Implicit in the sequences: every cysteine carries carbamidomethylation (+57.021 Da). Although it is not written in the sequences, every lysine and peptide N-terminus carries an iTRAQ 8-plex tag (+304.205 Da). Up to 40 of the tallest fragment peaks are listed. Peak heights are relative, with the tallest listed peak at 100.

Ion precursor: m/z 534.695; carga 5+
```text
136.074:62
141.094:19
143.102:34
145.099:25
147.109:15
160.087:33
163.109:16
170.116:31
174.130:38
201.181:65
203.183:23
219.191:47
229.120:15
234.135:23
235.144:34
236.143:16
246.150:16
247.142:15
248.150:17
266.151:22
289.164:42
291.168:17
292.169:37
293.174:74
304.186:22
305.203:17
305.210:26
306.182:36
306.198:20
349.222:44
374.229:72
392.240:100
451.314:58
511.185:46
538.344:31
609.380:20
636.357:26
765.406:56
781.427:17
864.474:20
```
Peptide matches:
#1 SPFEVYVDKSQGDASK, 99%
Modified residues: only the fixed ones
Chemical formula: C98[13C]21H189N28[15N]3O37
Bonds covered: 8 of 15
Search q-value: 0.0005
Organism: Mus musculus
Measured neutral mass: 2668.439 Da
Residues the ladder does not order: P2-F3, Y6-Q11, G12-D13
Assignments:
b1 392.240
imm. Y 136.074
y1 451.314
b4 765.406
y2 538.344
b3 636.357
intact tag 305.210
b5 864.474
y3 609.380
y5 781.427

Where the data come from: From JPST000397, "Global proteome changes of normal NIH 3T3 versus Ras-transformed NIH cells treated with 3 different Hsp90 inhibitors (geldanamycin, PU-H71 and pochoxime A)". This sample is of Mus musculus origin. Sample details: material: cultured fibroblast cells; time: 24 h treatment; medium: DMEM with 10% fetal bovine serum; mixed in run: normal NIH-3T3 and Ras-transformed NIH-3T3 cells treated with vehicle (DMSO), geldanamycin, PU-H71 or pochoxime A. The enzyme used for digestion was trypsin. Instrument for these spectra: TripleTOF 5600.